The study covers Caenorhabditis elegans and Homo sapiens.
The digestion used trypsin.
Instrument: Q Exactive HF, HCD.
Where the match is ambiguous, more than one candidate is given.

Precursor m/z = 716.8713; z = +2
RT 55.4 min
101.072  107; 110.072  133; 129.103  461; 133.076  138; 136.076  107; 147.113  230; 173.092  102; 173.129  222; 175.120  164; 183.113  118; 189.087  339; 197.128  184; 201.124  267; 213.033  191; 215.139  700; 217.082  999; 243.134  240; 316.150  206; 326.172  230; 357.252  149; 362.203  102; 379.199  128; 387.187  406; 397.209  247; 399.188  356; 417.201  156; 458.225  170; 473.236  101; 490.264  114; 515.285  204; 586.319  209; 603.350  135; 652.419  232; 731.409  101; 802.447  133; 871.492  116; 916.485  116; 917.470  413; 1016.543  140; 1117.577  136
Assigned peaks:
- 101.072: imm. Q
- 129.103: y1-H2O
- 147.113: y1
- 173.129: int(VT-CO)
- 183.113: int(VT-H2O)
- 189.087: a2
- 201.124: int(VT)
- 217.082: b2
- 316.150: b3
- 362.203: y3
- 387.187: int(TVN[Deamidated]A)
- 399.188: b4-H2O
- 417.201: b4
- 473.236: y4-NH3
- 490.264: y4
- 586.319: y5-NH3
- 603.350: y5
- 731.409: y6
- 802.447: y7
- 917.470: y8
- 1016.543: y9
- 1117.577: y10
Plausible peptides:
1) SEVTVN[Deamidated]AQLQQSK - 99%
Theoretical neutral mass: 1431.7205 Da
Mass error: +5.2 ppm
Intensity explained: 61%
Cleavages seen: 10 of 12
Stretches of unproven order: S1-E2, Q11-S12